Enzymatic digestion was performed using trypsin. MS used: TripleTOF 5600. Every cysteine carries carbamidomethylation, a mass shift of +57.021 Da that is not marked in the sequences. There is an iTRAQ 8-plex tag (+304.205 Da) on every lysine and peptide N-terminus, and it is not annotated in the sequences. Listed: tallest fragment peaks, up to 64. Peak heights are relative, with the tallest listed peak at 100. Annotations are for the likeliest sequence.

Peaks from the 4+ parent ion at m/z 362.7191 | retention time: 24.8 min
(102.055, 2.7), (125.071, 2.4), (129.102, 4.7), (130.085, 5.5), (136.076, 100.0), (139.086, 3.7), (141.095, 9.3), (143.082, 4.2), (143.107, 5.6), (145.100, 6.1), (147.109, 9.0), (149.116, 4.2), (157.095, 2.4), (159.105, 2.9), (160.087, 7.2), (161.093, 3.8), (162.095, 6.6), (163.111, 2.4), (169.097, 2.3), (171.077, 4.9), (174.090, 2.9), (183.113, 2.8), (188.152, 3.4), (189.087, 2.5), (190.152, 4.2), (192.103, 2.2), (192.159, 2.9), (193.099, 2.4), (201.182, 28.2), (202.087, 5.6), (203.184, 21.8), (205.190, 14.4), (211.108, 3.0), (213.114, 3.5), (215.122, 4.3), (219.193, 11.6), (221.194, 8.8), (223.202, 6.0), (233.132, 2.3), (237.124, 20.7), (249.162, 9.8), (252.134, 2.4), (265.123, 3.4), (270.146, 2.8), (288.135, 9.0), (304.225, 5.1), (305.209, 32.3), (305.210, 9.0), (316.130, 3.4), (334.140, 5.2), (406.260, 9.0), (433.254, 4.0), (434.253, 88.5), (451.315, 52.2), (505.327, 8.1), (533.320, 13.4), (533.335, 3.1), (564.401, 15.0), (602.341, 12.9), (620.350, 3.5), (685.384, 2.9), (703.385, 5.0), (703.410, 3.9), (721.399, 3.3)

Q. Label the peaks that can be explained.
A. 451.315 y1 +K; 564.401 y2 +I; 434.253 b1 +E; 533.320 b2 +V; 620.350 b3 +S; 721.399 b4 +T; 602.341 b3-H2O; 703.385 b4-H2O; 406.260 a1; 505.327 a2; 161.093 int ST-CO; 171.077 int ST-H2O; 189.087 int ST; 102.055 E immonium; 136.076 Y immonium; 305.210 cleaved tag

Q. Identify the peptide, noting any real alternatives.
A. EVSTYIK (0.99)